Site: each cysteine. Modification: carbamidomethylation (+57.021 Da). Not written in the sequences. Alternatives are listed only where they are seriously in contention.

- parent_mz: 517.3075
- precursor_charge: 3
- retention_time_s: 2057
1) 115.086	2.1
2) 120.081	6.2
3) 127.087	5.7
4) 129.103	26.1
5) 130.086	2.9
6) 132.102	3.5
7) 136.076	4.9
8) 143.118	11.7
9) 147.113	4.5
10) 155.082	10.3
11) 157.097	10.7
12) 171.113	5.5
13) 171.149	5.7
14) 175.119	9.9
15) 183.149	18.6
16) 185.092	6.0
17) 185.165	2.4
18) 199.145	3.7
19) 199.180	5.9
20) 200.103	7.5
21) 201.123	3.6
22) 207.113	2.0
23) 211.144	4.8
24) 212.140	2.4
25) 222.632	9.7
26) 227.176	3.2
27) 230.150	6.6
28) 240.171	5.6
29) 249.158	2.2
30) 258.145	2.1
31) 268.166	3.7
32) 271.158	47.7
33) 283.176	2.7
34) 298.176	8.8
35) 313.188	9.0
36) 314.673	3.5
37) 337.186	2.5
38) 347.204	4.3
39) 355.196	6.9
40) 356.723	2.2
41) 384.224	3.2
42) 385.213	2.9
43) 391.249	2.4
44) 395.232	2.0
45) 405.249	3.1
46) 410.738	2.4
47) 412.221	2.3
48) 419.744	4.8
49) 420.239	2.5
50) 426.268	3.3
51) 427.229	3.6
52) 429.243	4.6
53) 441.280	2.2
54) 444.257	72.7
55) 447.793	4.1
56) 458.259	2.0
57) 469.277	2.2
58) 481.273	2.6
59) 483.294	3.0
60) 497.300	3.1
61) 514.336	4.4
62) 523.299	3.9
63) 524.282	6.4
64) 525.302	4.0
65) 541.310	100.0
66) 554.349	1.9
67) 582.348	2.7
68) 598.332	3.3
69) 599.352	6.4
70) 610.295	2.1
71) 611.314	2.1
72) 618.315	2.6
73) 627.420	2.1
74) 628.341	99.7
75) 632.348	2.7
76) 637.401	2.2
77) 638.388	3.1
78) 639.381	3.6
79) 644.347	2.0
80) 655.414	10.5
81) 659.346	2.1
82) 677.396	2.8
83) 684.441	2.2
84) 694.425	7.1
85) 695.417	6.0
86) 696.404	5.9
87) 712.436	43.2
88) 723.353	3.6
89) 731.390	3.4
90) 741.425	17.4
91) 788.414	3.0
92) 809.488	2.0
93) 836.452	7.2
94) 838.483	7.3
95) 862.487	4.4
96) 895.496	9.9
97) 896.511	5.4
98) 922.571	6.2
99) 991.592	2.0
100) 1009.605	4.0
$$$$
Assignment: TKAQLLGPISPPATR (confidence 0.90) / KTAQLLGPISPPATR (confidence 0.10)
Mods: none
Molecular formula: C69H120N20O20
Theoretical neutral mass: 1548.8988 Da
Mass error: +1.2 ppm
Explained intensity: 78%
Backbone bonds with an ion: 10 of 14
Stretches of unproven order: T1-K2, A3-Q4, A13-T14
Matched peaks, taking the likeliest candidate: 175.119: y1; 347.204: y3; 444.257: y4; 222.632: y4^2; 541.310: y5; 271.158: y5^2; 628.341: y6; 314.673: y6^2; 741.425: y7; 838.483: y8; 419.744: y8^2; 895.496: y9; 230.150: b2; 429.243: b4; 655.414: b6; 712.436: b7; 356.723: b7^2; 809.488: b8; 405.249: b8^2; 922.571: b9; 1009.605: b10; 427.229: y4-17; 523.299: y5-18; 524.282: y5-17; 611.314: y6-17; 410.738: y8-18^2; 212.140: b2-18; 283.176: b3-18; 412.221: b4-17; 525.302: b5-17; 637.401: b6-18; 638.388: b6-17; 694.425: b7-18; 991.592: b10-18; 627.420: a6; 684.441: a7; 127.087: internal GP-28; 143.118: internal LG-28; 155.082: internal GP; 157.097: internal SP-28; 171.113: internal LG; 183.149: internal PI-28; 185.092: internal SP; 199.180: internal LL-28; 200.103: internal AQ; 201.123: internal IS; 211.144: internal PI; 227.176: internal LL; 268.166: internal LGP; 298.176: internal PIS; 313.188: internal AQL; 355.196: internal GPIS; 395.232: internal PISP; 441.280: internal KAQL

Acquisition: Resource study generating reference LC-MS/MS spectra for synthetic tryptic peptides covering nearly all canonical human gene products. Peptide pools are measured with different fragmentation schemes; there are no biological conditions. Sample details: run type: standard. Precursor fragmentation: HCD. Origin: chemical peptide synthesis.